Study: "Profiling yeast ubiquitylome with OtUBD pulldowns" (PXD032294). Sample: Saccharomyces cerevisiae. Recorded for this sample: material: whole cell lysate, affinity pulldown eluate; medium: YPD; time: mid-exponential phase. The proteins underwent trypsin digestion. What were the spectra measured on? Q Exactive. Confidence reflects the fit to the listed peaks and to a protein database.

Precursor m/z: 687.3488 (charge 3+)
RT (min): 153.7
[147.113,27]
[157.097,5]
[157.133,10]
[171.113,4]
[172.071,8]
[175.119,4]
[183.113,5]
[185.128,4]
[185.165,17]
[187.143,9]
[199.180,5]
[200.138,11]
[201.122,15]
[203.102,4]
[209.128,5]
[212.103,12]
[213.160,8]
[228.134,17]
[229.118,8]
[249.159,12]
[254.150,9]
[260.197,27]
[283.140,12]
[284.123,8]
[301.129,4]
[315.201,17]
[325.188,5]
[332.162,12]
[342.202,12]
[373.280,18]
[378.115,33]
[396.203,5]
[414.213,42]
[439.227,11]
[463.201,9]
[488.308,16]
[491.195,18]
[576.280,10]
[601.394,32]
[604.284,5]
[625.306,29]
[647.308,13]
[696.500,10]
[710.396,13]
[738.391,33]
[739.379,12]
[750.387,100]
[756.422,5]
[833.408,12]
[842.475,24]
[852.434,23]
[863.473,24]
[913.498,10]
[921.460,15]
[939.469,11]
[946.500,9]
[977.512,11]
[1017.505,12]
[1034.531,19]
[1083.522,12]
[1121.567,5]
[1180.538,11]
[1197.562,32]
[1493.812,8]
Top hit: IYHPNINSSGNIC[+45.9877]LDILK
Match probability: 99%
Modified residues: methylthio (MMTS) blocking on C13 | Calculated monoisotopic mass: 2059.0231 Da | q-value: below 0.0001 | Source protein: Ubiquitin-conjugating enzyme E2-16 kDa (UBC5, P15732) | Location: 74-91
Assignments:
[147.113,27] y1
[157.097,5] ?
[157.133,10] ?
[171.113,4] ?
[172.071,8] int GN
[175.119,4] ?
[183.113,5] ?
[185.128,4] ?
[185.165,17] ?
[187.143,9] y3++
[199.180,5] ?
[200.138,11] int NI-CO
[201.122,15] int LD-CO
[203.102,4] ?
[209.128,5] ?
[212.103,12] int PN
[213.160,8] ?
[228.134,17] int NI
[229.118,8] int LD
[249.159,12] a2
[254.150,9] ?
[260.197,27] y2
[283.140,12] ?
[284.123,8] ?
[301.129,4] int YH
[315.201,17] ?
[325.188,5] int PNI
[332.162,12] ?
[342.202,12] int LDI
[373.280,18] y3
[378.115,33] int C[+45.9877]LD
[396.203,5] b3-H2O
[414.213,42] b3
[439.227,11] int PNIN
[463.201,9] ?
[488.308,16] y4
[491.195,18] int IC[+45.9877]LD
[576.280,10] ?
[601.394,32] y5
[604.284,5] ?
[625.306,29] b5
[647.308,13] b12-NH3++
[696.500,10] ?
[710.396,13] a6
[738.391,33] b6
[739.379,12] ?
[750.387,100] y6
[756.422,5] ?
[833.408,12] ?
[842.475,24] ?
[852.434,23] b7
[863.473,24] y7
[913.498,10] ?
[921.460,15] b8-H2O
[939.469,11] b8
[946.500,9] ?
[977.512,11] y8
[1017.505,12] y9-NH3
[1034.531,19] y9
[1083.522,12] b10
[1121.567,5] y10
[1180.538,11] b11-NH3
[1197.562,32] b11
[1493.812,8] ?